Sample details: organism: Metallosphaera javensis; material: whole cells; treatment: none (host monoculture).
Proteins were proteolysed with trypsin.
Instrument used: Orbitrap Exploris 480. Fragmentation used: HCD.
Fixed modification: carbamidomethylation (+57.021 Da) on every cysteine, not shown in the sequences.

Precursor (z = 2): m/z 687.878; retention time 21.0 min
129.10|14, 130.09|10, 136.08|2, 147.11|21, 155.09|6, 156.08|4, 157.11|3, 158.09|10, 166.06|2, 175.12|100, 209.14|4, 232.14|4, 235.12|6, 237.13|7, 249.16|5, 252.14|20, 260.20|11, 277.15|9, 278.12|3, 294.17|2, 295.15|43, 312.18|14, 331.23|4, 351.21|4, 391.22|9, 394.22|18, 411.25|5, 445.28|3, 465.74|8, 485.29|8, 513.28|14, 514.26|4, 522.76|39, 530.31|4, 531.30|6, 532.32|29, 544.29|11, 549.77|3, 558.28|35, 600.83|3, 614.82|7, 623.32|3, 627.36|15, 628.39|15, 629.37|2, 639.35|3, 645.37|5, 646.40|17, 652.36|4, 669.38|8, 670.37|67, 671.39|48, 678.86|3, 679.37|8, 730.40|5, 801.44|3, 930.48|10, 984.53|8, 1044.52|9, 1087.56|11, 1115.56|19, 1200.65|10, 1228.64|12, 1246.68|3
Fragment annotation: 147.11 -> y1 | 260.20 -> y2 | 331.23 -> y3 | 445.28 -> y4 | 984.53 -> y9 | 639.35 -> y11^2 | 235.12 -> b2 | 391.22 -> b3 | 730.40 -> b6 | 801.44 -> b7 | 930.48 -> b8 | 465.74 -> b8^2 | 1044.52 -> b9 | 522.76 -> b9^2 | 1115.56 -> b10 | 558.28 -> b10^2 | 1228.64 -> b11 | 614.82 -> b11^2 | 129.10 -> y1-H2O | 130.09 -> y1-NH3 | 549.77 -> b10-NH3^2 | 1087.56 -> a10 | 1200.65 -> a11 | 679.37 -> precursor-NH3^2
Interpretation: PHRPLEAENALK, 0.99
Modified residues: none | Intensity explained: 34% | Bonds covered: 9 of 11 | Observed mass: 1373.741 Da